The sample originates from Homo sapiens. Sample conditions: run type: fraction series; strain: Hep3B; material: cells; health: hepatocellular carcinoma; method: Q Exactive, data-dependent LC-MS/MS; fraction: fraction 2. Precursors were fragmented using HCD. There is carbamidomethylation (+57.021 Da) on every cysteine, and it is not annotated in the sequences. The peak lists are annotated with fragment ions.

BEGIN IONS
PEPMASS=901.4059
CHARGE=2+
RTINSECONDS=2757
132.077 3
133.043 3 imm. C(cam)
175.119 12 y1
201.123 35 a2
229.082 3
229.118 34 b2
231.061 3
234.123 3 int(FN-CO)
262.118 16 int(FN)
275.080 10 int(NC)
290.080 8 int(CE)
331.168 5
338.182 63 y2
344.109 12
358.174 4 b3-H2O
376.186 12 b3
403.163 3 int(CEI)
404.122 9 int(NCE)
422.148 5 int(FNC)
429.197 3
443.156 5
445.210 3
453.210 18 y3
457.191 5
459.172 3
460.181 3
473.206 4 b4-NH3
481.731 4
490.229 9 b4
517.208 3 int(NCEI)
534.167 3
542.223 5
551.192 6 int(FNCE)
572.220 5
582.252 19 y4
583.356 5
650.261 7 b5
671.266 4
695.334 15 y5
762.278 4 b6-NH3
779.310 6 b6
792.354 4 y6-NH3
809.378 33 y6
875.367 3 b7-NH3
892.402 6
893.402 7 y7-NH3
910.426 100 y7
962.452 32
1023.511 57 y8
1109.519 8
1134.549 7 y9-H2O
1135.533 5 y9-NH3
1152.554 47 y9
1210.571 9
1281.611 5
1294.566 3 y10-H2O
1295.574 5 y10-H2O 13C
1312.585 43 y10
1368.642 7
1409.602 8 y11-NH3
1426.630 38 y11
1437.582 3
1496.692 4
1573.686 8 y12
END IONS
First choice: DLFNCEITNLEDYR (high)
Mods: only the fixed ones
Elemental formula: C77H116N20O28S
Precursor mass error: -0.9 ppm
Order not fixed by the main ion series: D1-L2